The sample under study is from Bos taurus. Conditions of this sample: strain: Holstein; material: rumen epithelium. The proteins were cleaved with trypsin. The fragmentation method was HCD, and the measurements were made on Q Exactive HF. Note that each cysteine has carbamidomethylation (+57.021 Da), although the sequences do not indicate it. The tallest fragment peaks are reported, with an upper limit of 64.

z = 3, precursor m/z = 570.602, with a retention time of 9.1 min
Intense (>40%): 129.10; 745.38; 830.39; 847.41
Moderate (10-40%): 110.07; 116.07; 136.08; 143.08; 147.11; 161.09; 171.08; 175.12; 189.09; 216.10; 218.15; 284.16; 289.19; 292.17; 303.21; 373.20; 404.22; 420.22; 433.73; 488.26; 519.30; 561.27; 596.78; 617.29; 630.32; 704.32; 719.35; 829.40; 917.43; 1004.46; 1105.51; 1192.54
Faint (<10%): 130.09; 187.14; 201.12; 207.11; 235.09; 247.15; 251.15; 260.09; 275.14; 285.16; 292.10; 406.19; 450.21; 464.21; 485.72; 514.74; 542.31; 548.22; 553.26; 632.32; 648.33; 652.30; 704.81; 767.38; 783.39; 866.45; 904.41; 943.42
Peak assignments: y1 147.11, y4 406.19, y7 783.39, y8 943.42, b6 630.32, b7 767.38, b8^2+ 464.21, b9^2+ 514.74, y1-H2O 129.10, y1-NH3 130.09, H immonium 110.07, Y immonium 136.08
ID: RPSTSTHCTYISGDK, probability 0.90
Mods: only the fixed ones
Backbone bonds with an ion: 6 of 14
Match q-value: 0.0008
Protein match: C4b-binding protein alpha chain (C4BPA, Q28065)
Taxon: Bos taurus
Likely interfering peptide: STISQSTSGDPETDRK, 3+, precursor 570.27. Ions: b2 189.09, y2 303.21, y5 648.33, y6 745.38, y8 917.43, y9 1004.46, y10 1105.51, y11 1192.54